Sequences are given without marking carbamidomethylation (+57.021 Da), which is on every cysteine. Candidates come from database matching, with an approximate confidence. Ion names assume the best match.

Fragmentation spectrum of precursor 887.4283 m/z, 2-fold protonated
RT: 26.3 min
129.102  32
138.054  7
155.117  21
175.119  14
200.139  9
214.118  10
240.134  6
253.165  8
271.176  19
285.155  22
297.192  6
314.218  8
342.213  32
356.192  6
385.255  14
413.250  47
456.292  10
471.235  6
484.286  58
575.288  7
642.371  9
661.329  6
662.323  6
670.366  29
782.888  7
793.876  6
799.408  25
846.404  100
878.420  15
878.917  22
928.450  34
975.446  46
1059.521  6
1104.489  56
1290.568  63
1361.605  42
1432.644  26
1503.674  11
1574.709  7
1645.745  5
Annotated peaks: 175.119 = y1, 575.288 = y6, 662.323 = y7, 846.404 = y9, 975.446 = y10, 1104.489 = y11, 1290.568 = y12, 1361.605 = y13, 1432.644 = y14, 1503.674 = y15, 1574.709 = y16, 1645.745 = y17, 200.139 = b2, 271.176 = b3, 342.213 = b4, 413.250 = b5, 484.286 = b6, 670.366 = b7, 799.408 = b8, 928.450 = b9, 253.165 = b3-H2O, 314.218 = a4, 385.255 = a5, 456.292 = a6, 642.371 = a7, 878.420 = prec-H2O++, 878.917 = prec-NH3++, 214.118 = int(AAA), 285.155 = int(AAAA)
Top hit: KAAAAAWEEPSSGNGTAR
Match confidence: secure, 99%
Close rivals: none
PTMs: none
Monoisotopic mass: 1772.8442 Da
Error: -1.2 ppm
Backbone bonds with an ion: 12 of 17
Species: Homo sapiens
Order taken from the database: P10-S11, G13-A17

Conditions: Organism(s): Homo sapiens. Conditions of this sample: method: strong cation exchange fractionation; extract: strong cation exchange peptide fraction; fraction: SCX fraction 5. Enzyme used for proteolysis: trypsin. The technique used to fragment the peptides was HCD.